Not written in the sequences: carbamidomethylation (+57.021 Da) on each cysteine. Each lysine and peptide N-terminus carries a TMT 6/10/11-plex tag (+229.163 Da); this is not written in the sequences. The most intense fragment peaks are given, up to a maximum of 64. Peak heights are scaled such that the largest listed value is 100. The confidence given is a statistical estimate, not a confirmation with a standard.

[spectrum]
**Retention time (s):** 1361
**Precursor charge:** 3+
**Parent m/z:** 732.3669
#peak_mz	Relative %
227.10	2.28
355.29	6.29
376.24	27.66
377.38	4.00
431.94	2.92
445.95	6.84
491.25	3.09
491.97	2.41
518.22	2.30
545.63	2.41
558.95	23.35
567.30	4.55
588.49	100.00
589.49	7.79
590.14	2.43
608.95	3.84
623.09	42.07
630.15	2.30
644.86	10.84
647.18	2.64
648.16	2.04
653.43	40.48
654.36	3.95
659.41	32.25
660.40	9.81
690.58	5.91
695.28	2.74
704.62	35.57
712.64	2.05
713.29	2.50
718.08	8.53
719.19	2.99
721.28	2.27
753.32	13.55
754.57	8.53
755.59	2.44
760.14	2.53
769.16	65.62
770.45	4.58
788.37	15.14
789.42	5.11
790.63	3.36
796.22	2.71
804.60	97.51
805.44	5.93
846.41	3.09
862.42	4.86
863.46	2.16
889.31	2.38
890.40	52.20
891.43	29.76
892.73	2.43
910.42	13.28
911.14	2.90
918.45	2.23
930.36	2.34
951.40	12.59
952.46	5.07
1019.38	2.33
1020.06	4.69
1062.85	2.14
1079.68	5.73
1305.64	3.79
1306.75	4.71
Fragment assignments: 376.24 = y1 | 377.38 = y1 13C | 491.25 = y2 | 558.95 = b7 2+ | 588.49 = y3 | 589.49 = y3 13C | 623.09 = b8 2+ | 653.43 = y9 2+ | 659.41 = y4 | 660.40 = y4 13C | 704.62 = b9 2+ | 753.32 = b4 | 769.16 = b10 2+ | 770.45 = y5-H2O | 788.37 = y5 | 789.42 = y5 13C | 804.60 = b11 2+ | 862.42 = a5 | 890.40 = b5 | 891.43 = b5 13C | 910.42 = b13 2+ | 951.40 = y6 | 952.46 = y6 13C | 1305.64 = y9
Top hit: MYTQHPEQYEAPDK (confident)
Mods: only the fixed ones
Elemental formula: C92[13C]8H149N21[15N]2O30S
Calculated monoisotopic mass: 2194.0770 Da
Error: +0.8 ppm
Bonds covered: 9 of 13
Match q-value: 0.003
Neutral mass: 2194.079 Da
Stretches of unproven order: M1-Q4, P6-E7

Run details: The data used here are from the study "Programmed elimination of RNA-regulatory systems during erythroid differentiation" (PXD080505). The study covers Homo sapiens and Mus musculus. The sample: material: sorted blood reticulocytes; method: TMT multiplexed, SPS-MS3 with FAIMS; fraction: BPRP fraction 12. Cleaved with trypsin. Fragmented by CID. Low-resolution MS/MS; allow 0.5 m/z on fragment masses.